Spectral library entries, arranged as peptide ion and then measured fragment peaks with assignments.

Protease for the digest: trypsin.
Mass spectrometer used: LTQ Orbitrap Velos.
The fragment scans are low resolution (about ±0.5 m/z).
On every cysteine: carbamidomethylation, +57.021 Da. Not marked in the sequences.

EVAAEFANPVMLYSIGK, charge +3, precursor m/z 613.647
353.21 19 [b4-H2O]
406.35 13 [y7^2+]
482.27 26 [b5-H2O]
500.59 25
501.36 13
504.43 41 [y9^2+]
505.64 17
514.86 50 [b10^2+]
561.62 24 [y10^2+]
567.32 30 [y5]
568.43 13 [y5 isotope]
580.47 19 [b11^2+]
594.52 22
595.43 29
596.47 32
597.44 24
600.67 18
601.92 52
603.19 16
604.09 35
629.28 13 [b6-H2O]
658.58 23
659.67 20
670.50 54 [y12^2+]
680.44 24 [y6]
708.59 14
709.55 26 [b13-H2O^2+]
718.47 19 [b7 or b13^2+]
734.79 31 [y13^2+]
735.51 25
770.60 13 [y14^2+]
783.03 32
784.12 13
806.04 20 [y15^2+]
809.54 13 [b15-H2O^2+]
811.44 100 [y7]
812.46 31 [y7 isotope]
832.37 18 [b8]
874.51 16
1007.53 17 [y9]
Estimated probability: 0.99